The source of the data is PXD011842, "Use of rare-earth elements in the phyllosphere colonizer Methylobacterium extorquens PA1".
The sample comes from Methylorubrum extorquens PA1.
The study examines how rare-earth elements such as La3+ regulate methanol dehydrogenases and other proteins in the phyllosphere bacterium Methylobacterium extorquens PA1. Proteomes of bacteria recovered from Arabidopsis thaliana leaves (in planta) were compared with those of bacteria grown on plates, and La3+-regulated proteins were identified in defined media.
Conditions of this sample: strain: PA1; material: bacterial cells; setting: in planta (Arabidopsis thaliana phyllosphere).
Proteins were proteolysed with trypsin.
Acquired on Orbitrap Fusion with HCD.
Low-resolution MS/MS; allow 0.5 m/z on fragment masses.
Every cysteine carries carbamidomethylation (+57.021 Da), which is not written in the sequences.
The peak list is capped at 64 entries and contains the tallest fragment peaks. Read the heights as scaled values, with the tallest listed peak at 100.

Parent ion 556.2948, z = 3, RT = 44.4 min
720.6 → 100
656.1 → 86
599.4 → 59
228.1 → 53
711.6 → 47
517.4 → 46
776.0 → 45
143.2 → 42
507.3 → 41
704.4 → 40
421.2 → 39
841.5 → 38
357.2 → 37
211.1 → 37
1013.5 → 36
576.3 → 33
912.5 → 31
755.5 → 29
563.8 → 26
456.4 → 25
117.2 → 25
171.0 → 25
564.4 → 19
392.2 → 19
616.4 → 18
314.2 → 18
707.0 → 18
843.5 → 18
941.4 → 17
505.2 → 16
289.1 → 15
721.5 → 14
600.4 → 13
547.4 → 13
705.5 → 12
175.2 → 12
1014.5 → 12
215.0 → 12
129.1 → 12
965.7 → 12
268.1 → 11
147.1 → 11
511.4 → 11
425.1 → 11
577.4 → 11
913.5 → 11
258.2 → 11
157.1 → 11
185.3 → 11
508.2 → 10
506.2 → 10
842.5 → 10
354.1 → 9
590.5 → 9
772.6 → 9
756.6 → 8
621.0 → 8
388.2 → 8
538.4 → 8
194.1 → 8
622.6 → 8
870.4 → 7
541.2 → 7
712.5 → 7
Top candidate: VQELALTAHQALGCR (99%)
Modified residues: only the fixed ones; Formula: C70H119N23O22S; Protein: D-alanine--D-alanine ligase (ddl, A9VWV8); Neutral mass: 1665.863 Da; Residues the ladder does not order: V1-Q2, G13-C14
Peak assignments: 720.6 is y13^2, 656.1 is y12^2, 599.4 is y11^2, 228.1 is b2, 507.3 is y9^2, 704.4 is y6, 421.2 is y7^2, 841.5 is y7, 357.2 is b3, 211.1 is b2-NH3, 1013.5 is y9, 576.3 is y5, 912.5 is y8, 755.5 is b7, 563.8 is y10^2, 392.2 is y3, 505.2 is y4, 705.5 is y6 13C, 175.2 is y1, 1014.5 is y9 13C, 577.4 is y5 13C, 913.5 is y8 13C, 157.1 is y1-H2O, 842.5 is y7 13C, 590.5 is y11-H2O^2, 756.6 is b7 13C, 541.2 is b5